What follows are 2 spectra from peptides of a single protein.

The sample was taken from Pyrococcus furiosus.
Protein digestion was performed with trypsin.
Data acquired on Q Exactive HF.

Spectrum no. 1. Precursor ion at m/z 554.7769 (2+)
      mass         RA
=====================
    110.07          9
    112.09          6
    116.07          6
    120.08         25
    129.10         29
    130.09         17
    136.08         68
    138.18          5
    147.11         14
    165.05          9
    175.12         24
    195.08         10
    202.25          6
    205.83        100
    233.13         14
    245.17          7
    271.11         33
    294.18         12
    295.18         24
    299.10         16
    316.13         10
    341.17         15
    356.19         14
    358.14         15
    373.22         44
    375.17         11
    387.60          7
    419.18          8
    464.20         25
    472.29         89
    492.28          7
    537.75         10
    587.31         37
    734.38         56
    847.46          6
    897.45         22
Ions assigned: 472.29: y4; 136.08: Imm-Y; 734.38: y6; 373.22: y3; 587.31: y5; 120.08: Imm-F; 175.12: y1; 897.45: y7; 358.14: b3-NH3; 356.19: y3-NH3; 375.17: b3; 195.08: b2-NH3; 112.09: Imm-R-NH3
Shortlist:
1) NPYFDVPTR (almost certain, 99%)

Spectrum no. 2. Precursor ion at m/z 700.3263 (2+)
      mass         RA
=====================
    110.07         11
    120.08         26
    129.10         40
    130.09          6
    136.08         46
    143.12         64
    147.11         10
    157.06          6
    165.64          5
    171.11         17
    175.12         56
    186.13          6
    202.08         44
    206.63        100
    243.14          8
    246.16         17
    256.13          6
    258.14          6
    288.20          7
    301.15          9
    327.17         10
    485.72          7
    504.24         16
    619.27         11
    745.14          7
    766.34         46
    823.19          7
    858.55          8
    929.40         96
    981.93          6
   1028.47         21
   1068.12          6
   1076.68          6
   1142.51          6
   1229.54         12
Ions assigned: 929.40: y7; 143.12: a2; 175.12: y1; 766.34: y6; 136.08: Imm-Y; 202.08: internal-SN; 120.08: Imm-F; 1028.47: y8; 246.16: y2; 171.11: b2; 504.24: y4; 1229.54: y10; 619.27: y5; 301.15: internal-SNV; 258.14: b3; 1142.51: y9
Shortlist:
1) GLSNVYFDEEAR (almost certain, 99%)

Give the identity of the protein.
Type 2 DNA topoisomerase 6 subunit A (top6A, Q8U0K9).

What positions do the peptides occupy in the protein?
NPYFDVPTR (39-47), GLSNVYFDEEAR (48-59).

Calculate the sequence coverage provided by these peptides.
Residue count: 21 covered of 382 total (5%).